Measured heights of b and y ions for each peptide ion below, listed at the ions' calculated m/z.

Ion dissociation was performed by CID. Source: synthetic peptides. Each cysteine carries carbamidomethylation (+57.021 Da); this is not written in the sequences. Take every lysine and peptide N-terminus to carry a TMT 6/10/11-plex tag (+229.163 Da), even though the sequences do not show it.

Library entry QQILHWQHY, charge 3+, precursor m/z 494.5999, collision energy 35
| 182.081 | 13 | [y1],
| 319.140 | 14 | [y2],
| 358.229 | 5 | [b1],
| 385.672 | 26 | [y5^2+],
| 425.261 | 100 | [b5^2+],
| 442.214 | 9 | [y6^2+],
| 447.199 | 3 | [y3],
| 486.287 | 21 | [b2],
| 518.300 | 10 | [b6^2+],
| 562.785 | 2 | [y8^2+],
| 582.330 | 46 | [b7^2+],
| 599.371 | 29 | [b3],
| 633.278 | 21 | [y4],
| 650.859 | 88 | [b8^2+],
| 712.456 | 24 | [b4],
| 770.337 | 26 | [y5],
| 849.514 | 3 | [b5],
| 883.421 | 4 | [y6],
| 1035.594 | 2 | [b6],
| 1163.652 | 1 | [b7]

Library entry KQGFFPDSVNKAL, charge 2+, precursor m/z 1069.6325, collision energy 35
| 560.397 | 7 | [y3],
| 587.428 | 22 | [b1],
| 639.866 | 6 | [b7^2+],
| 674.440 | 14 | [y4],
| 683.382 | 2 | [b8^2+],
| 683.882 | 1 | [y10^2+],
| 715.487 | 15 | [b2],
| 772.508 | 9 | [b3],
| 773.508 | 6 | [y5],
| 789.938 | 2 | [b10^2+],
| 860.540 | 100 | [y6],
| 919.577 | 39 | [b4],
| 968.567 | 44 | [b11^2+],
| 975.567 | 4 | [y7],
| 1004.085 | 76 | [b12^2+],
| 1072.620 | 5 | [y8],
| 1163.698 | 1 | [b6],
| 1219.688 | 17 | [y9],
| 1278.725 | 99 | [b7],
| 1365.757 | 5 | [b8],
| 1366.757 | 6 | [y10],
| 1423.778 | 17 | [y11],
| 1464.825 | 7 | [b9],
| 1551.837 | 7 | [y12],
| 1578.868 | 7 | [b10]

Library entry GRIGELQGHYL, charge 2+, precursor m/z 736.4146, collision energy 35
| 295.165 | 3 | [y2],
| 371.724 | 2 | [b5^2+],
| 428.266 | 1 | [b6^2+],
| 432.224 | 4 | [y3],
| 443.293 | 4 | [b2],
| 489.246 | 6 | [y4],
| 492.295 | 8 | [b7^2+],
| 515.272 | 1 | [y9^2+],
| 520.806 | 7 | [b8^2+],
| 556.377 | 2 | [b3],
| 589.336 | 64 | [b9^2+],
| 593.322 | 1 | [y10^2+],
| 613.398 | 4 | [b4],
| 617.304 | 4 | [y5],
| 670.867 | 100 | [b10^2+],
| 730.388 | 1 | [y6],
| 742.441 | 12 | [b5],
| 855.525 | 7 | [b6],
| 916.452 | 2 | [y8],
| 983.584 | 14 | [b7],
| 1029.536 | 3 | [y9],
| 1040.605 | 15 | [b8],
| 1177.664 | 5 | [b9],
| 1185.637 | 2 | [y10]

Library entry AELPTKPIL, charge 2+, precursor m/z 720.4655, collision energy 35
| 301.207 | 15 | [b1],
| 342.239 | 3 | [y3],
| 430.250 | 82 | [b2],
| 505.844 | 1 | [y7^2+],
| 543.334 | 70 | [b3],
| 549.850 | 78 | [b6^2+],
| 598.376 | 14 | [b7^2+],
| 640.387 | 30 | [b4],
| 654.918 | 49 | [b8^2+],
| 699.497 | 17 | [y4],
| 741.434 | 7 | [b5],
| 800.544 | 5 | [y5],
| 897.597 | 100 | [y6],
| 1010.681 | 30 | [y7],
| 1098.692 | 9 | [b6],
| 1139.724 | 12 | [y8]

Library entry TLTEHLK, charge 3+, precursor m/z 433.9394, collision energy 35
| 188.642 | 2 | [y1^2+],
| 313.713 | 27 | [y3^2+],
| 331.218 | 11 | [b1],
| 376.276 | 100 | [y1],
| 378.234 | 11 | [y4^2+],
| 406.229 | 71 | [b5^2+],
| 444.302 | 9 | [b2],
| 462.771 | 22 | [b6^2+],
| 485.300 | 7 | [y6^2+],
| 489.360 | 51 | [y2],
| 545.350 | 16 | [b3],
| 626.419 | 4 | [y3],
| 674.392 | 33 | [b4],
| 811.451 | 4 | [b5]

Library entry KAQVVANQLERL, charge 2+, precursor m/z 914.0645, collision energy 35
| 288.203 | 9 | [y2],
| 417.246 | 5 | [y3],
| 521.306 | 5 | [y9^2+],
| 528.352 | 13 | [b6^2+],
| 530.330 | 5 | [y4],
| 585.374 | 24 | [b7^2+],
| 587.428 | 62 | [b1],
| 620.854 | 11 | [y11^2+],
| 649.403 | 49 | [b8^2+],
| 658.465 | 31 | [b2],
| 705.945 | 16 | [b9^2+],
| 770.467 | 40 | [b10^2+],
| 772.431 | 16 | [y6],
| 786.524 | 44 | [b3],
| 843.468 | 31 | [y7],
| 848.517 | 100 | [b11^2+],
| 885.592 | 51 | [b4],
| 942.537 | 31 | [y8],
| 984.661 | 44 | [b5],
| 1041.605 | 22 | [y9],
| 1055.698 | 24 | [b6],
| 1169.741 | 44 | [b7],
| 1240.701 | 75 | [y11],
| 1297.799 | 16 | [b8],
| 1410.883 | 7 | [b9],
| 1539.926 | 27 | [b10]

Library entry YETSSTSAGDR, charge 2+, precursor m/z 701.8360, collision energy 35
| 290.146 | 3 | [y2],
| 347.167 | 2 | [y3],
| 393.234 | 18 | [b1],
| 418.204 | 7 | [y4],
| 505.237 | 17 | [y5],
| 505.723 | 7 | [y10^2+],
| 522.276 | 45 | [b2],
| 606.284 | 13 | [y6],
| 623.324 | 16 | [b3],
| 693.316 | 100 | [y7],
| 710.356 | 4 | [b4],
| 780.348 | 18 | [y8],
| 797.388 | 14 | [b5],
| 881.396 | 45 | [y9],
| 898.436 | 13 | [b6],
| 985.468 | 14 | [b7],
| 1010.439 | 29 | [y10],
| 1056.505 | 17 | [b8],
| 1113.526 | 6 | [b9],
| 1228.553 | 84 | [b10]